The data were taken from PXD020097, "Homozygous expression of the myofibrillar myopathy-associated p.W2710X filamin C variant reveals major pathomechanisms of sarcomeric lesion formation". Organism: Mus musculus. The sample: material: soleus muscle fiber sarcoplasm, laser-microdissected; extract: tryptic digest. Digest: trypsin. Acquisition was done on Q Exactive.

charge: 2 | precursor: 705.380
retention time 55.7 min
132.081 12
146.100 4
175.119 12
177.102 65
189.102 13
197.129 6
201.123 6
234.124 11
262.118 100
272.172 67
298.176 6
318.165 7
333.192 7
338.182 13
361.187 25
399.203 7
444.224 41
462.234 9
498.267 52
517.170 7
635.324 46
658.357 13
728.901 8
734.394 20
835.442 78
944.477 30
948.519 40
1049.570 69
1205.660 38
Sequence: (+57.02)-FGVTITVHPEPR
Confidence: 0.90
Molecular formula: C64H100N18O18 | Share of listed intensity explained: 88% | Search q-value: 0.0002 | Source protein: Titin (Ttn, A2ASS6) | Position in protein: 33497-33508 | Stretches of unproven order: P9-E10
Explained peaks: 175.12 is y1; 177.10 is a1; 201.12 is int VT; 234.12 is a2; 262.12 is b2; 272.17 is y2; 333.19 is a3; 338.18 is int TVH; 361.19 is b3; 444.22 is b4-18; 462.23 is b4; 498.27 is y4; 635.32 is y5; 658.36 is b6-18; 734.39 is y6; 835.44 is y7; 948.52 is y8; 1049.57 is y9; 1205.66 is y11